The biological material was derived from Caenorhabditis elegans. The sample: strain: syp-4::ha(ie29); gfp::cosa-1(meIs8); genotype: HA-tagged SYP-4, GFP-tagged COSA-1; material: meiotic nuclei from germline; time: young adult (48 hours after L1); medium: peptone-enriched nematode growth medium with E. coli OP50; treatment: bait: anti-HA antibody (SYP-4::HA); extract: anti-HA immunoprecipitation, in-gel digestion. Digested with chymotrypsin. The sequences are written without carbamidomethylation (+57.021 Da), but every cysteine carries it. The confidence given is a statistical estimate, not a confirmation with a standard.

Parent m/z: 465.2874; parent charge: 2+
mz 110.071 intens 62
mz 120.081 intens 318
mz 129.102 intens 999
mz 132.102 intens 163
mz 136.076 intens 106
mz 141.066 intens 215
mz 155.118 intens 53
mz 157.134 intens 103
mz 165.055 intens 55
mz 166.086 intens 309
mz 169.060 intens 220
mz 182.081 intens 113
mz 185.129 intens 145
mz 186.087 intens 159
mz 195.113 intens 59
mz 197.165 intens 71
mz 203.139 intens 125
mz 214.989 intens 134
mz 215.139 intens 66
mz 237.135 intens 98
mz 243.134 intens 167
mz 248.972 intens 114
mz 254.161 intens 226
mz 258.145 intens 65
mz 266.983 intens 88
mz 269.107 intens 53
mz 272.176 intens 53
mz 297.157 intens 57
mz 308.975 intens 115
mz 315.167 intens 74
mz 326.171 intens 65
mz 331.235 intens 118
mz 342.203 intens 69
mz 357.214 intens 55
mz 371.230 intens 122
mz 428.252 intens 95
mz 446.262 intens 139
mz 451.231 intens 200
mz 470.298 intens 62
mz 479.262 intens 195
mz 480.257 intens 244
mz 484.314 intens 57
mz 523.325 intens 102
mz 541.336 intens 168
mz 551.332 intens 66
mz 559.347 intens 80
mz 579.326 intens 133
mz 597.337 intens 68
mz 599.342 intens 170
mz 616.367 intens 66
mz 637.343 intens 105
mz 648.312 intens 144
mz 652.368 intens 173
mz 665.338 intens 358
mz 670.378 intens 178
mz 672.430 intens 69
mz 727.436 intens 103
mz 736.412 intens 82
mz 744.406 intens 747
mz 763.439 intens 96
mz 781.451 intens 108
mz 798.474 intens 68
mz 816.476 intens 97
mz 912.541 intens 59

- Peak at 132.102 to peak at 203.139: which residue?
  A gap of 71.037 fits alanine (A), residue mass 71.037.

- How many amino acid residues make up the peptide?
  8 residues in total.

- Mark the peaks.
  599.342 → b5
541.336 → y5-H2O
132.102 → y1
185.129 → y2-H2O
446.262 → y4
203.139 → y2
371.230 → b3
331.235 → y3
781.451 → b7-NH3
727.436 → b6
428.252 → y4-H2O
559.347 → y5
672.430 → y6
798.474 → b7
258.145 → b2
484.314 → b4

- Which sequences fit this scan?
  KELLDKAL (99%)